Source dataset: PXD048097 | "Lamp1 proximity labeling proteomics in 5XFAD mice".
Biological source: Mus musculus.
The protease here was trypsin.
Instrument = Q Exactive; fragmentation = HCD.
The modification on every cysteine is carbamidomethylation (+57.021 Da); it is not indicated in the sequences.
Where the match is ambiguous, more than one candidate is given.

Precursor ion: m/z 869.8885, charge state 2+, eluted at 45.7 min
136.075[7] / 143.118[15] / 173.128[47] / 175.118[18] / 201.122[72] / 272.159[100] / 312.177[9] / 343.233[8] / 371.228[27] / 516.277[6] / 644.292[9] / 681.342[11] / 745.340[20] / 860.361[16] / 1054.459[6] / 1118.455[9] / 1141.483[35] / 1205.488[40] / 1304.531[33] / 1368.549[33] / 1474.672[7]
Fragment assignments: 272.16: b3, 201.12: b2, 173.13: a2, 1205.49: y10, 1141.48: y10-CH4SO, 1368.55: y11, 371.23: b4, 745.34: y6, 175.12: y1, 860.36: y7, 681.34: y6-CH4SO, 644.29: y5, 312.18: y2, 1118.46: y9, 343.23: a4, 136.08: immonium Y, 516.28: b5-H2O, 1054.46: y9-CH4SO
Possible peptides:
#1 TVAVYSEQ(deam)DTGQM(ox)HR | 95%
Modified residues: deamidation on Q8 and oxidation on M13 | Elemental formula: C71H111N21O28S | Calculated mass: 1737.7628 Da | Share of listed intensity explained: 90% | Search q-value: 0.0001